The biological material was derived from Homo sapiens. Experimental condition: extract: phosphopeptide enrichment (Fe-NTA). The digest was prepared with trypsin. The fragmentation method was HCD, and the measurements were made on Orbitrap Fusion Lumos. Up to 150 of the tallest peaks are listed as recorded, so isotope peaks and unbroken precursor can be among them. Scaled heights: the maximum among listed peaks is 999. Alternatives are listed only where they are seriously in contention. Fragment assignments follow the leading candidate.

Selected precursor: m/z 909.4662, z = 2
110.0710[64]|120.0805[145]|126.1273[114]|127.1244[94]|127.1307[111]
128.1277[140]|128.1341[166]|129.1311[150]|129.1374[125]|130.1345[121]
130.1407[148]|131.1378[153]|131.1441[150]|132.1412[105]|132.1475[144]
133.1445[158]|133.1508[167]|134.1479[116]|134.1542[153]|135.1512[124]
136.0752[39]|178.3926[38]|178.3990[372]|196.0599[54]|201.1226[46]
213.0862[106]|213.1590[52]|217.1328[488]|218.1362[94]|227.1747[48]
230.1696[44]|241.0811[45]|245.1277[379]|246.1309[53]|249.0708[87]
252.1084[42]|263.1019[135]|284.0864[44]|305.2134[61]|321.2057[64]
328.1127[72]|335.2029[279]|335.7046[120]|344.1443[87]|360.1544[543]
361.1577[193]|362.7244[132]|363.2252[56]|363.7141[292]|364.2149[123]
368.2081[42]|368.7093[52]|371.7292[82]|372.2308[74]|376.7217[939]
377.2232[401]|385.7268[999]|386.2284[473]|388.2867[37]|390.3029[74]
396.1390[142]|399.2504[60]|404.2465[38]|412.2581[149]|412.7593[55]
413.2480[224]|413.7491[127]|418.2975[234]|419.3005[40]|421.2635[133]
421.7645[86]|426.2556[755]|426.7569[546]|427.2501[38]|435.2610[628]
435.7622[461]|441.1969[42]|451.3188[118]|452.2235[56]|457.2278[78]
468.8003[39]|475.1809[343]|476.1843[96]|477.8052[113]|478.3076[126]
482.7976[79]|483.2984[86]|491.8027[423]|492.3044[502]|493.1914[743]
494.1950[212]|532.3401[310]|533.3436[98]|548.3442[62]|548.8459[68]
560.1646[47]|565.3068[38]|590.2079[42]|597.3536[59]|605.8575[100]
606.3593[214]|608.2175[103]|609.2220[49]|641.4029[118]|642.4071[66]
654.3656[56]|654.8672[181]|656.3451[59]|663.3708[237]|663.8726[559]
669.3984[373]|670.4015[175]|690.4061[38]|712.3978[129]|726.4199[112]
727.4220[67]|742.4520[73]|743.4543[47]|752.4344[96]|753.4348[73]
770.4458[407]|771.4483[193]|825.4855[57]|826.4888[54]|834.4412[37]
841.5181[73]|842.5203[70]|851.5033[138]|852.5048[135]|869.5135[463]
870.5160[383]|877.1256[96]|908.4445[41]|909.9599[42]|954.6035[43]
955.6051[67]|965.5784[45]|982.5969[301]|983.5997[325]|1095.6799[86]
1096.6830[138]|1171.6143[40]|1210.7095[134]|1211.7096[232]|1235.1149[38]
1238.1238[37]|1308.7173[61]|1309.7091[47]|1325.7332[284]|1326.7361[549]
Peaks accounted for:
249.0708  y2 +DD
396.1390  y3 +F
493.1914  y4 +P
608.2175  y5 +D
418.2975  b1 +(tmtpro)-I
532.3401  b2 +N
669.3984  b3 +H
770.4458  b4 +T
869.5135  b5 +V
982.5969  b6 +I
491.8027  b6²⁺
1095.6799  b7 +L
548.3442  b7²⁺
1210.7095  b8 +D
605.8575  b8²⁺
1325.7332  b9 +D
663.3708  b9²⁺
475.1809  y4-H2O
590.2079  y5-H2O
752.4344  b4-H2O
851.5033  b5-H2O
965.5784  b6-NH3
482.7976  b6-H2O²⁺
1308.7173  b9-NH3
654.3656  b9-H2O²⁺
390.3029  a1
641.4029  a3
742.4520  a4
841.5181  a5
954.6035  a6
328.1127  internal-DDP
344.1443  internal-LDD
360.1544  internal-DPF
441.1969  internal-LDDP
452.2235  internal-NHTV
457.2278  internal-ILDD
110.0710  imm(H)
120.0805  imm(F)
305.2134  cleaved tag
126.1273  reporter ion
127.1244  reporter ion
127.1307  reporter ion
128.1277  reporter ion
128.1341  reporter ion
129.1311  reporter ion
129.1374  reporter ion
130.1345  reporter ion
130.1407  reporter ion
131.1378  reporter ion
131.1441  reporter ion
132.1412  reporter ion
132.1475  reporter ion
133.1445  reporter ion
133.1508  reporter ion
134.1479  reporter ion
134.1542  reporter ion
135.1512  reporter ion
361.1577  internal-DPF 13C
419.3005  b1 13C
476.1843  y4-H2O 13C
483.2984  b6-H2O²⁺ 13C
492.3044  b6²⁺ 13C
494.1950  y4 13C
533.3436  b2 13C
548.8459  b7²⁺ 13C
609.2220  y5 13C
642.4071  a3 13C
670.4015  b3 13C
743.4543  a4 13C
753.4348  b4-H2O 13C
771.4483  b4 13C
842.5203  a5 13C
852.5048  b5-H2O 13C
870.5160  b5 13C
983.5997  b6 13C
Candidates, best first: {"(tmtpro)-INHTVILDDPFDD": 0.99}
Modified residues: a TMTpro tag on the N-terminus
Formula: C75[13C]7H125N17[15N]2O27
Error: +0.6 ppm
Bonds covered: 11 of 12
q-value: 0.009
Protein match: Peptidyl-prolyl cis-trans isomerase-like 4 (PPIL4, Q8WUA2)
Residues: 156-168
Taxon: Homo sapiens
Residues the ladder does not order: none